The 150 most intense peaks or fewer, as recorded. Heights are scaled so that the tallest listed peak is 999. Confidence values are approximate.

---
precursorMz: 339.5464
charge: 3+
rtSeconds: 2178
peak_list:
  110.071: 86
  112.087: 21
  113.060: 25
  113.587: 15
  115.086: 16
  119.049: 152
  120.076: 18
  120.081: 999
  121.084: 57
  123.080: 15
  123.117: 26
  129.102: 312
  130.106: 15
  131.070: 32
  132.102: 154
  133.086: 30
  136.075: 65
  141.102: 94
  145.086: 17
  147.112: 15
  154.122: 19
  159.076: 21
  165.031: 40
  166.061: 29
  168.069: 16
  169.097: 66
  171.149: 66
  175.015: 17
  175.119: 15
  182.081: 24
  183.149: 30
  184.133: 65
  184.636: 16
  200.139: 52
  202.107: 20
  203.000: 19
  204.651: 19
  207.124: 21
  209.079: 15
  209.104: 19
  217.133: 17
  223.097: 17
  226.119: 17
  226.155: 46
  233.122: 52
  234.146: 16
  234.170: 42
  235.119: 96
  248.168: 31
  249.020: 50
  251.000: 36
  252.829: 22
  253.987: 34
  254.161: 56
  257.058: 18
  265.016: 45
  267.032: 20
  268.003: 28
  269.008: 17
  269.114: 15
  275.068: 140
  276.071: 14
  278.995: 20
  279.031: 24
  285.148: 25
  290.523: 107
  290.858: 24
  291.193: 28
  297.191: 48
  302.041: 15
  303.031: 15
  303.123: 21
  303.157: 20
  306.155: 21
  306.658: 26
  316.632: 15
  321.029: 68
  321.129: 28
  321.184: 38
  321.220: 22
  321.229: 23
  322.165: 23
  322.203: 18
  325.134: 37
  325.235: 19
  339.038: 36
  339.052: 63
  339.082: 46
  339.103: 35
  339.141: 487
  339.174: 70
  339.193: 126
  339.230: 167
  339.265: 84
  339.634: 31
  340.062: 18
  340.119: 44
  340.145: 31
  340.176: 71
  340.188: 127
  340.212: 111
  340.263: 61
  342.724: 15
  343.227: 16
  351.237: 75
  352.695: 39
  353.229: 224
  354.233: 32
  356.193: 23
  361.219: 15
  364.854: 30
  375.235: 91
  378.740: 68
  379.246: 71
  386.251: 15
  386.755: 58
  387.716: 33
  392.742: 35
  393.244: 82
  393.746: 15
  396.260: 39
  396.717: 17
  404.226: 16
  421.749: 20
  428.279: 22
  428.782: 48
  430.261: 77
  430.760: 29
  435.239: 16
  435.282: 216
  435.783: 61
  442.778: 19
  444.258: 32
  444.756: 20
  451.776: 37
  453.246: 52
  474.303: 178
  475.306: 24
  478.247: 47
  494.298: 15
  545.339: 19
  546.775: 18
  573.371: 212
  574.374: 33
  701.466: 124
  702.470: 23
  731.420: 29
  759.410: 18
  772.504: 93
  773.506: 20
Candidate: FPAKVVSRL
Confidence: 99%
Not ruled out: none in contention
PTMs: none
Calculated monoisotopic mass: 1015.6179 Da
Mass error: -0.5 ppm
Explained intensity: 32%
Backbone bonds with an ion: 7 of 8
Species: Homo sapiens
Neutral mass: 1015.617 Da
Order taken from the database: S7-R8
Peak labels: 112.087 (Imm-R-NH3) | 120.081 (Imm-F) | 121.084 (Imm-F isotope) | 132.102 (y1) | 217.133 (a2) | 290.523 (y8+++) | 290.858 (y8+++ isotope) | 297.191 (internal PAK) | 342.724 (y6-NH3++) | 351.237 (y6++) | 375.235 (y3) | 386.755 (y7++) | 396.260 (internal PAKV) | 435.282 (y8++) | 435.783 (y8++ isotope) | 444.258 (b4) | 474.303 (y4) | 475.306 (y4 isotope) | 573.371 (y5) | 574.374 (y5 isotope) | 701.466 (y6) | 702.470 (y6 isotope) | 772.504 (y7) | 773.506 (y7 isotope)

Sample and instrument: Sample origin: Homo sapiens. The study tests how the acetonitrile concentration used to elute MHC class I ligands from C18 cartridges changes which ligands are recovered, including modified peptides and allele-specific ligands. Immunoprecipitated MHC eluates from one cell line lysate were split and eluted with 5%, 20%, 35%, 50% acetonitrile or a sequential mix. The data also support a new MHC class I ligand prediction algorithm. W6/32 immunoprecipitation of MHC class I from CHAPS lysates, TFA elution, split onto C18 Sep-Pak with 5/20/35/50% ACN or sequential elution, C18 desalting; nanoLC (EASY-nLC 1200, C18-AQ, 44 min) on Orbitrap Exploris 480 / Q Exactive, DDA. Which protease was used? None; the peptides were measured undigested. Acquired with HCD fragmentation.